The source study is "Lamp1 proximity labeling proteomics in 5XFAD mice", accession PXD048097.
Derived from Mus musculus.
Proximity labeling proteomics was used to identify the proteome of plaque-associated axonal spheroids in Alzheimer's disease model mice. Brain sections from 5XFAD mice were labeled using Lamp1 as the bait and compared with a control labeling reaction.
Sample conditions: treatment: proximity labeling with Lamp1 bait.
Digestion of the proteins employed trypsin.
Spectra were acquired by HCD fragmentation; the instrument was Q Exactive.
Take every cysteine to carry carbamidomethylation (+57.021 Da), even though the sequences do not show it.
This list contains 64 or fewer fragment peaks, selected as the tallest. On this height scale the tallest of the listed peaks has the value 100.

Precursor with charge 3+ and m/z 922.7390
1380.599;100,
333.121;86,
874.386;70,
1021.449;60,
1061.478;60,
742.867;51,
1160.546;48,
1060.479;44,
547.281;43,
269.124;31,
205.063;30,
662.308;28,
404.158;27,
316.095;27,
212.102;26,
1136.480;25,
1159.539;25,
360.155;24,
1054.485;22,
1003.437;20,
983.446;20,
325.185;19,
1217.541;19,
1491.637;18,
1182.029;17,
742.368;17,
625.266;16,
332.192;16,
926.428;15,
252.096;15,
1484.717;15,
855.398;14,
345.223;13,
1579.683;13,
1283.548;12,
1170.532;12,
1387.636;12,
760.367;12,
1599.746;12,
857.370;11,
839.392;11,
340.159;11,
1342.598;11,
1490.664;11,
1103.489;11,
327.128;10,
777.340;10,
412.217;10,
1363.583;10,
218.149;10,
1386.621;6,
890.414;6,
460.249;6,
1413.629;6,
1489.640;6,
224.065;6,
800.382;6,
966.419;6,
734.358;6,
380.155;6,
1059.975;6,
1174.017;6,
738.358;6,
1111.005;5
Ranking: {"M[Oxidation]GQAGSTISNSHAQPFDFPDDSQNAK": 0.99}
Mass error: -1.3 ppm
Intensity explained: 53%
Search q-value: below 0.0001
Observed mass: 2765.195 Da
Matched peaks: 205.06 = b(2), 218.15 = y(2), 269.12 = b(3)-64, 316.10 = b(3)-17, 332.19 = y(3), 333.12 = b(3), 340.16 = b(4)-64, 360.16 = PFD internal, 404.16 = b(4), 460.25 = y(4), 547.28 = y(5), 662.31 = y(6), 777.34 = y(7), 874.39 = y(8), 1003.44 = y(9)-18, 1021.45 = y(9), 1136.48 = y(10), 1182.03 = y(22)^2, 1217.54 = y(23)^2, 1283.55 = y(11), 1363.58 = y(12)-17, 1380.60 = y(12), 1491.64 = y(13)-17, 1579.68 = y(14)